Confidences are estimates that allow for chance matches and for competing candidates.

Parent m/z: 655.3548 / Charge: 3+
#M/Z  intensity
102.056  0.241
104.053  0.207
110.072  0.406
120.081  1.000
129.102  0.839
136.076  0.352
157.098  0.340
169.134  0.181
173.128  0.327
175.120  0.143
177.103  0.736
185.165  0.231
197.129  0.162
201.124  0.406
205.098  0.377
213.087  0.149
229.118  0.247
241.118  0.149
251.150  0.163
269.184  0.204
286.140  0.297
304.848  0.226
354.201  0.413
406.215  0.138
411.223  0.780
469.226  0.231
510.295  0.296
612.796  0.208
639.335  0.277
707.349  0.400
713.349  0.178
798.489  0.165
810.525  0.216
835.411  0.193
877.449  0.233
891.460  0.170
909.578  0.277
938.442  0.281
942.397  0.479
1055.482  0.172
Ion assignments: {"y1-H2O+": 129.10, "y10+": 942.40, "y2-NH3+": 201.12, "Y immonium": 136.08, "b9+": 909.58, "E immonium": 102.06, "M immonium": 104.05, "y11+": 1055.48, "y4+": 406.22}
Candidate peptides: {"KLGIEGLVVIGGDGSYMGAK": 0.60, "another sequence or form": 0.40}
Measured neutral mass: 1963.043 Da

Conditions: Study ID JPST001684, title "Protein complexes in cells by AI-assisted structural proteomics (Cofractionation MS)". The sample derives from Bacillus subtilis subsp. subtilis str. 168. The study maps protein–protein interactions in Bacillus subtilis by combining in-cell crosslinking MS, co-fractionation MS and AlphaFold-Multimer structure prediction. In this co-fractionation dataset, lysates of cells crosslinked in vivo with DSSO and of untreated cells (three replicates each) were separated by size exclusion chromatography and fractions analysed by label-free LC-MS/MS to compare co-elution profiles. Experimental condition: strain: 168. The digesting enzyme was trypsin. Run on Q Exactive.